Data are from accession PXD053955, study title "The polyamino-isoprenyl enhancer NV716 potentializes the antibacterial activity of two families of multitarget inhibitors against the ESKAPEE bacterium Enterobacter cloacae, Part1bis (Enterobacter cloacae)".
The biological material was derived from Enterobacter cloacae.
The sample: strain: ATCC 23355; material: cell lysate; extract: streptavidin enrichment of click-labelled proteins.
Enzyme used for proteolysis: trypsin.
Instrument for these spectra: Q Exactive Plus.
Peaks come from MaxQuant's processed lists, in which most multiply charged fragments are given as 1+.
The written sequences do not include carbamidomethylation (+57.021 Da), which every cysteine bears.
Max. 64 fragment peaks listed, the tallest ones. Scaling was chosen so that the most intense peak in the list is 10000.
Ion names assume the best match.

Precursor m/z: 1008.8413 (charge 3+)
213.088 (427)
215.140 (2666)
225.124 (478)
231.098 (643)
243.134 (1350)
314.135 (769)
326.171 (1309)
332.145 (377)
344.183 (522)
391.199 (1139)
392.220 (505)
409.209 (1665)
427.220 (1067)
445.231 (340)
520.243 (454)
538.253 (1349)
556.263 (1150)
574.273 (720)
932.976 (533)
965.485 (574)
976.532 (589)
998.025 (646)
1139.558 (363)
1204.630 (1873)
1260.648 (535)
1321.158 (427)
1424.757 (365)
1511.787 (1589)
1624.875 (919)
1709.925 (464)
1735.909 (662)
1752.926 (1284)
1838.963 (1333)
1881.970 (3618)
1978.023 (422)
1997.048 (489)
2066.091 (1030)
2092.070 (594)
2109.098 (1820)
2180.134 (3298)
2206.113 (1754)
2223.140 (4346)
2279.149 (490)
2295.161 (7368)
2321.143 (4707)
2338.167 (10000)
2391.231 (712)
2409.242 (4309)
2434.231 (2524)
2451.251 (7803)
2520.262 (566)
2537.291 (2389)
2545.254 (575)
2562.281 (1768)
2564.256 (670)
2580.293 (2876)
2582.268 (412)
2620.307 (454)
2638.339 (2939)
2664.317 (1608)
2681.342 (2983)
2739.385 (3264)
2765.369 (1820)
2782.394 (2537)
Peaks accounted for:
y11 1424.757
y12 1511.787
y13 1624.875
y14 1752.926
y15 1881.970
y16++ 998.025
y17 2109.098
y18 2223.140
y19 2338.167
y20 2451.251
y21 2580.293
y22 2681.342
y23 2782.394
b2 243.134
b3 344.183
b4 445.231
b5 574.273
y14-NH3 1735.909
y15-NH3++ 932.976
y16-NH3 1978.023
y17-NH3 2092.070
y18-NH3 2206.113
y19-NH3 2321.143
y20-NH3 2434.231
y21-H2O 2562.281
y22-NH3 2664.317
y23-NH3 2765.369
b2-H2O 225.124
b3-H2O 326.171
b4-H2O 427.220
b5-H2O 556.263
a2 215.140
int TE-H2O 213.088
int TE 231.098
int TTE-H2O 314.135
int TTE 332.145
Top hit: ELTTEIDNNIEQISSYK[+43.0058]SEITELRR (weak)